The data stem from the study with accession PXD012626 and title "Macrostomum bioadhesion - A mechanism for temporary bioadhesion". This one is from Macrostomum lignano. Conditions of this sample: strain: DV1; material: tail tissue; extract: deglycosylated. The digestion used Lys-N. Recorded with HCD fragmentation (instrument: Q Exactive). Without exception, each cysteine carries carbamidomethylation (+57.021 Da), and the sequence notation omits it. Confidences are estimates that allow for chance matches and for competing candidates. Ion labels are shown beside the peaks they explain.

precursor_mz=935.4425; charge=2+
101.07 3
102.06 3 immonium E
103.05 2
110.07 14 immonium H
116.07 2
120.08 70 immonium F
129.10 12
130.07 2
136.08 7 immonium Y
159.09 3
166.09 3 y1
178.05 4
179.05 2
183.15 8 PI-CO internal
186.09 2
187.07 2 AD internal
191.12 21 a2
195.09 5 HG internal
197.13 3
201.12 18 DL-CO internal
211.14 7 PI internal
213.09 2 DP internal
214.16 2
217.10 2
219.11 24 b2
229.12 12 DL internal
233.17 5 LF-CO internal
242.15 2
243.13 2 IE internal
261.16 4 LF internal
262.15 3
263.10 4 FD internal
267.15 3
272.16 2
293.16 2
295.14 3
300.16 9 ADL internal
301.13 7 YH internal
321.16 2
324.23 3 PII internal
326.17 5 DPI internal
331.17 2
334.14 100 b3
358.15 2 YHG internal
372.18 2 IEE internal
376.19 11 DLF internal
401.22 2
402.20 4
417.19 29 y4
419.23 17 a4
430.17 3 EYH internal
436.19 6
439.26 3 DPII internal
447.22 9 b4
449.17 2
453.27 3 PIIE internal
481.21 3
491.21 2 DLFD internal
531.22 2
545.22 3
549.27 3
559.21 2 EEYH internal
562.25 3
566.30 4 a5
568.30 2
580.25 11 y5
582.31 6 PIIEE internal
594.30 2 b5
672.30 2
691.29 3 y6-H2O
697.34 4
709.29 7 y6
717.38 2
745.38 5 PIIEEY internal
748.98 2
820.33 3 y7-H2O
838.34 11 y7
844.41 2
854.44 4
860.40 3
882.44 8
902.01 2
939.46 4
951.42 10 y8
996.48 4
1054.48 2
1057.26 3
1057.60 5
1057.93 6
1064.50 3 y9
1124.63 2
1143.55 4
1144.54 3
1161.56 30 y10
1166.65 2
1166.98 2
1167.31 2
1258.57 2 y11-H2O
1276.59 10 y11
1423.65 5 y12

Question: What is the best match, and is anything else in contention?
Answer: FADLFDPIIEEYHGGF, 0.99

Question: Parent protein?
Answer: Arginine kinase (A0A1I8ILA6), residues 107 to 122; number of other genes with the same peptide: 12.

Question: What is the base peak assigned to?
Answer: m/z 334.14 is b3: the first 3 residues (FAD), charge 1+.